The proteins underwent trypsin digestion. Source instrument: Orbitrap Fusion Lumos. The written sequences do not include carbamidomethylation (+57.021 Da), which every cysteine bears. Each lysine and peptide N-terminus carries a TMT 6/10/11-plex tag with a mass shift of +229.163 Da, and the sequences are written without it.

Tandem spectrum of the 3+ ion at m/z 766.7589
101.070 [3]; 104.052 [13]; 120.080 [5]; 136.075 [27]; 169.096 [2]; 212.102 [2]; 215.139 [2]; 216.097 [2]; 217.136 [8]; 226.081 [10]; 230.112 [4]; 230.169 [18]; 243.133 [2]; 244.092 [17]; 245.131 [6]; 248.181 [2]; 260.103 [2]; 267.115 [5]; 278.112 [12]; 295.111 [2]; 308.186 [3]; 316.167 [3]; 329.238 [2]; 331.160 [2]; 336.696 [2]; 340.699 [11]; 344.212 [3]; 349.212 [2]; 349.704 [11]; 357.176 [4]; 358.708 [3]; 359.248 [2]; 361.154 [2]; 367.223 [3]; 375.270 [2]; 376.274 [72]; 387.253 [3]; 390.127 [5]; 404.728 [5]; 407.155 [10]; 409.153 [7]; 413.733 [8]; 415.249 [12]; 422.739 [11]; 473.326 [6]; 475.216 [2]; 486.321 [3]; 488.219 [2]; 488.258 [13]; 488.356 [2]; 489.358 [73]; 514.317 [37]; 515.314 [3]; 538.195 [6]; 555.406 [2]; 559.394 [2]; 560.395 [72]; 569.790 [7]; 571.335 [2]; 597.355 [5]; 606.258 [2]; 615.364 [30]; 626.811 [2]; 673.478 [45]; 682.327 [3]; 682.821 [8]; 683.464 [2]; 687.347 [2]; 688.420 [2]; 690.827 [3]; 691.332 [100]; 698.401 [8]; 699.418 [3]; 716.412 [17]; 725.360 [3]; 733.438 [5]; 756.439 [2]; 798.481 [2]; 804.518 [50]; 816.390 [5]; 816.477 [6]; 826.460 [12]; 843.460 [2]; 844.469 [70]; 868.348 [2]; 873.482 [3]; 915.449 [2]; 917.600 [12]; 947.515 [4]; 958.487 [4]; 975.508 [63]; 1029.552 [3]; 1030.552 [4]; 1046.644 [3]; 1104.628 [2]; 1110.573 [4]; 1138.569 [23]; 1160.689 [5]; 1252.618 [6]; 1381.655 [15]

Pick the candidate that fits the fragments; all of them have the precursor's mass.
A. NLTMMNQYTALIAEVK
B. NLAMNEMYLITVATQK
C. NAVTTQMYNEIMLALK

C: NAVTTQMYNEIMLALK. Series b and y, matched ions: 2 for A, 2 for B and 18 for C.

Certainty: 0.99
Ions assigned: 376.274 y1+; 489.358 y2+; 560.395 y3+; 673.478 y4+; 804.518 y5+; 917.600 y6+; 1046.644 y7+; 1160.689 y8+; 344.212 b1+; 415.249 b2+; 514.317 b3+; 615.364 b4+; 716.412 b5+; 844.469 b6+; 975.508 b7+; 1138.569 b8+; 1252.618 b9+; 1381.655 b10+; 359.248 y1-NH3+; 515.314 y7-NH3++; 597.355 b4-H2O+; 698.401 b5-H2O+; 826.460 b6-H2O+; 958.487 b7-NH3+; 387.253 a2+; 486.321 a3+; 688.420 a5+; 816.477 a6+; 947.515 a7+; 1110.573 a8+; 212.102 int. TQ-H2O; 215.139 int. EI-CO; 216.097 int. NE-CO; 217.136 int. IM-CO; 226.081 int. NE-H2O; 230.112 int. TQ; 243.133 int. EI; 244.092 int. NE; 245.131 int. IM; 260.103 int. QM; 267.115 int. MY-CO; 278.112 int. YN; 295.111 int. MY; 316.167 int. MLA; 331.160 int. TTQ; 357.176 int. NEI; 361.154 int. TQM; 407.155 int. YNE; 409.153 int. MYN; 538.195 int. MYNE; 101.070 imm. Q; 104.052 imm. M; 136.075 imm. Y; 230.169 intact tag